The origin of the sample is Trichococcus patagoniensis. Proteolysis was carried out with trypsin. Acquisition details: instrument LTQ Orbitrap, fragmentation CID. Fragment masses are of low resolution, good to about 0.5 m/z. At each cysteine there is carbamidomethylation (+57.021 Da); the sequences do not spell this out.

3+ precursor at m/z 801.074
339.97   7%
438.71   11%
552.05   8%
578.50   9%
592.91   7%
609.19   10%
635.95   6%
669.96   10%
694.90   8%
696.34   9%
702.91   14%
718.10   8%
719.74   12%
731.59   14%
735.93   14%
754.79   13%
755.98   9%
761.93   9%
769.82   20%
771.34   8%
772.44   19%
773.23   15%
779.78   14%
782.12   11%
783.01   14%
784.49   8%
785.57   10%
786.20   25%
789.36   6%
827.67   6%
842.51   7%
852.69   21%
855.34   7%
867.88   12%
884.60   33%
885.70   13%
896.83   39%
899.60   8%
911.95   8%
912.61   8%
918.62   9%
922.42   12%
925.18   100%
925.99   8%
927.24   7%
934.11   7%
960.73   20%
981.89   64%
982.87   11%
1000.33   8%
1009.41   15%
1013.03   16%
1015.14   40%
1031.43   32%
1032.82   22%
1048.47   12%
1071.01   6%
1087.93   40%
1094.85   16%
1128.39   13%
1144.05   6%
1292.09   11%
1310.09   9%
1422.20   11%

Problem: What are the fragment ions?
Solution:
896.83 → y15++
925.18 → y16++
981.89 → y17++
1031.43 → y18++
1087.93 → y19++
918.62 → b17++

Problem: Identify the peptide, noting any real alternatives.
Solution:
  ILLVIGPCSAHDEEAVMEYVR 99%

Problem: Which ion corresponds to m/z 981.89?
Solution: For m/z 981.89, the assignment is y17++: the last 17 residues (IGPCSAHDEEAVMEYVR), charge 2+.

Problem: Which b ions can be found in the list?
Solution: b17.

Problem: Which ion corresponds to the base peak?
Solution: m/z 925.18, ion y16++, the last 16 residues (GPCSAHDEEAVMEYVR), charge 2+.

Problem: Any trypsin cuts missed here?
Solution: No.